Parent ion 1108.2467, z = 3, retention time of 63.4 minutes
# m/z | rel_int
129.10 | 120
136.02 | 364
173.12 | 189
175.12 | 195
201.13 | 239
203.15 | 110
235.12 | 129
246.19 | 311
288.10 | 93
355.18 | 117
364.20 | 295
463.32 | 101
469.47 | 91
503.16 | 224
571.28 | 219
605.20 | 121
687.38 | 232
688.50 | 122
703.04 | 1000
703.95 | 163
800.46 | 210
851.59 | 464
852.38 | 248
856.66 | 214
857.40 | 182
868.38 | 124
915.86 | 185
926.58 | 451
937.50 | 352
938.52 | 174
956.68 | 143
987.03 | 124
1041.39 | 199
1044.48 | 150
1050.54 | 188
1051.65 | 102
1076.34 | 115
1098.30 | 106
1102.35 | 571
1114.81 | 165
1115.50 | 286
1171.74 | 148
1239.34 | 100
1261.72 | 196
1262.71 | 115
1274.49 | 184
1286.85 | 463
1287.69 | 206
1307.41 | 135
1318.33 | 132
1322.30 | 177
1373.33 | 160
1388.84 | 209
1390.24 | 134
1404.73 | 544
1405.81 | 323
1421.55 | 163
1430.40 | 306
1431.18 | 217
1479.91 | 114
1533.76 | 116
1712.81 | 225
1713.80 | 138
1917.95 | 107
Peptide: SLYVDTAPMRGQIQDIEPEQIHLAIKEAR as its M+1 isotope 0.90
PTMs: none
Elemental formula: C145H237N41O46S
Theoretical neutral mass: 3320.7187 Da
Share of listed intensity explained: 52%
Order taken from the database: S1-L2, D5-T6, P8-I16, P18-Q20, A24-I25, K26-E27
Ions assigned: 136.02 [imm(Y)], 173.12 [a2], 175.12 [y1], 201.13 [b2], 246.19 [y2], 364.20 [b3], 463.32 [b4], 469.47 [y8 2+], 503.16 [y4], 687.38 [y6], 688.50 [y6 isotope], 703.04 [y12 2+], 800.46 [y7], 937.50 [y8], 938.52 [y8 isotope], 987.03 [y26 3+], 1041.39 [y27 3+], 1050.54 [y9], 1051.65 [y9 isotope], 1261.72 [b22 2+], 1286.85 [y22 2+], 1318.33 [b23 2+], 1322.30 [y23 2+], 1404.73 [y12], 1405.81 [y12 isotope], 1430.40 [y25 2+], 1479.91 [y26 2+], 1533.76 [y13], 1917.95 [b17]

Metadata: Proteins were proteolysed with trypsin. Recorded with HCD fragmentation (instrument: Orbitrap Fusion). MS2 resolution: low (0.5 m/z tolerance).